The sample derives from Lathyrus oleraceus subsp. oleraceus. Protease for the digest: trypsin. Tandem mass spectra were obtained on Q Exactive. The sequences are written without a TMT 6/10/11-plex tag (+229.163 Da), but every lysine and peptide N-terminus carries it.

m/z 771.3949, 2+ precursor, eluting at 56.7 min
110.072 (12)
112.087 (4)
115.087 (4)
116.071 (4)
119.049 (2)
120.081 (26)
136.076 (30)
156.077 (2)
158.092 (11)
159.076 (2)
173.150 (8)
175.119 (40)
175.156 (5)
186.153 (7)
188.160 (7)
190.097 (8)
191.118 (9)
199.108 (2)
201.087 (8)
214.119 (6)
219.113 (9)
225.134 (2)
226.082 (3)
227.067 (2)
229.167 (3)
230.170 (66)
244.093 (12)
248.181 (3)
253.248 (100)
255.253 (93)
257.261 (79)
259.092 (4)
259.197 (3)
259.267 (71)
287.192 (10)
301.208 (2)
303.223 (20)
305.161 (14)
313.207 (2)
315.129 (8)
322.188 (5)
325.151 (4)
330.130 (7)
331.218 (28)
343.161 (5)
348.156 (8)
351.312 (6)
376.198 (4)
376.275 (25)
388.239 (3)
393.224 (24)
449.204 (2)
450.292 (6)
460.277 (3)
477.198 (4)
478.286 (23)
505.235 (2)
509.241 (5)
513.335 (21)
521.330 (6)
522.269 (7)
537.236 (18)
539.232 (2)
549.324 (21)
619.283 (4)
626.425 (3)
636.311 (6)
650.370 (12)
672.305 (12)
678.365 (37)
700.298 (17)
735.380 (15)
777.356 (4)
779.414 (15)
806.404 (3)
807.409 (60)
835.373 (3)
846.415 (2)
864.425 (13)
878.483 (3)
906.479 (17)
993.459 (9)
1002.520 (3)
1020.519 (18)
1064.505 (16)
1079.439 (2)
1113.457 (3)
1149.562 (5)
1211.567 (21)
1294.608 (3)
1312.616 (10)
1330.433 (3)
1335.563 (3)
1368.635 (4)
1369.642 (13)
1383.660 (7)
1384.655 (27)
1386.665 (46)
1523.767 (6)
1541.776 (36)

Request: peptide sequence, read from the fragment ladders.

Precursor neutral mass is 1540.775 Da (m/z 771.3949, charge state 2+).

The y series is read from the C-terminus and starts from water plus a proton (19.018):
y1 175.119: +156.101 = R
y2 322.188: +147.069 = F
y3 393.224: +71.036 = A
y4 522.269: +129.045 = E
y5 636.311: +114.042 = N
y6 735.380: +99.069 = V
y7 864.425: +129.045 = E
y8 993.459: +129.034 = E
y9 1064.505: +71.046 = A
y10 1211.567: +147.062 = F
Beyond the last y ion, up to the whole peptide (MH+): 330.22 = T with the terminal +229.16

b series | from N-terminus | start H+ (1.007):
b1 331.218: +330.211 = T with the terminal +229.16
b2 478.286: +147.068 = F
b3 549.324: +71.038 = A
b4 678.365: +129.041 = E
b5 807.409: +129.044 = E
b6 906.479: +99.070 = V
b7 1020.519: +114.040 = N
b8 1149.562: +129.043 = E
What remains between the final b ion and the whole peptide (MH+, less water)? 374.21 = an open gap

We match the spectrum to TFAEEVNEAFR, calculated mass 1540.772 Da.

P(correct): 99%
Matched peaks: cleaved tag (230.170), b5 (807.409), y1 (175.119), b4 (678.365), parent (1541.776), b1 (331.218), imm F (120.081), y3 (393.224), b2 (478.286), y10 (1211.567), b3 (549.324), a1 (303.223), b7 (1020.519), b6 (906.479), y9 (1064.505), a5 (779.414), y6 (735.380), y2-NH3 (305.161), y7 (864.425), a4 (650.370), y1-NH3 (158.092), y8 (993.459), internal-FAE (348.156), internal-NEA (315.129), internal-AEE (330.130), y4 (522.269), a2 (450.292), y5 (636.311), a3 (521.330), y2 (322.188), internal-EVN (343.161), b8 (1149.562), y5-NH3 (619.283), imm R-NH3 (112.087), y3-NH3 (376.198), internal-FAEE (477.198), internal-EVN-H2O (325.151), a6 (878.483), b2-H2O (460.277), y7-H2O (846.415), y4-NH3 (505.235)